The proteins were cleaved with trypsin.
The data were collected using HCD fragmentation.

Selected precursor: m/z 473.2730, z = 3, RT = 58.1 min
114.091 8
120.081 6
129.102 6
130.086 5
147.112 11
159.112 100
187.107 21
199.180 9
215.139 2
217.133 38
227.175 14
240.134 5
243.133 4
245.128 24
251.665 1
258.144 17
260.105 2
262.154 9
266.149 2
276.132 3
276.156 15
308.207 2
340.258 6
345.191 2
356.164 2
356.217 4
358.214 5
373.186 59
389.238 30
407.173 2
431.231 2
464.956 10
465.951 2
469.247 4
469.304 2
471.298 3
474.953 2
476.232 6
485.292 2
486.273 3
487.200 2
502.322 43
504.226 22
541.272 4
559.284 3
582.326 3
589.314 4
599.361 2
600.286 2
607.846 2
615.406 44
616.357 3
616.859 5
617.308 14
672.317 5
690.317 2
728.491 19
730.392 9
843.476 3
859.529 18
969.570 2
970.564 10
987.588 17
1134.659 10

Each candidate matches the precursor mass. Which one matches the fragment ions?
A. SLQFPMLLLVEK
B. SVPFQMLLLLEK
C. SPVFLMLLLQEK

SVPFQMLLLLEK, listed as B.

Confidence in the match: almost certain
Peak labels: imm. F at 120.081; y1-H2O at 129.102; y1-NH3 at 130.086; y1 at 147.112; a2 at 159.112; b2 at 187.107; internal-LL-CO at 199.180; internal-LE-CO at 215.139; internal-PF-CO at 217.133; internal-LL at 227.175; internal-LE at 243.133; internal-PF at 245.128; y4++ at 251.665; y2-H2O at 258.144; internal-QM at 260.105; b3-H2O at 266.149; internal-FQ at 276.132; y2 at 276.156; y5++ at 308.207; internal-LLL at 340.258; internal-LLE at 356.217; internal-MLL at 358.214; internal-PFQ at 373.186; y3 at 389.238; internal-FQM at 407.173; b4 at 431.231; internal-LLLE at 469.304; internal-MLLL at 471.298; y4-NH3 at 485.292; internal-QMLL at 486.273; y4 at 502.322; internal-PFQM at 504.226; b5-H2O at 541.272; b5 at 559.284; y10-NH3++ at 607.846; y5 at 615.406; y10++ at 616.357; y10++ isotope at 616.859; internal-PFQML at 617.308; b6-H2O at 672.317; y6 at 728.491; internal-PFQMLL at 730.392; y7 at 859.529; y8-H2O at 969.570; y8-NH3 at 970.564; y8 at 987.588; y9 at 1134.659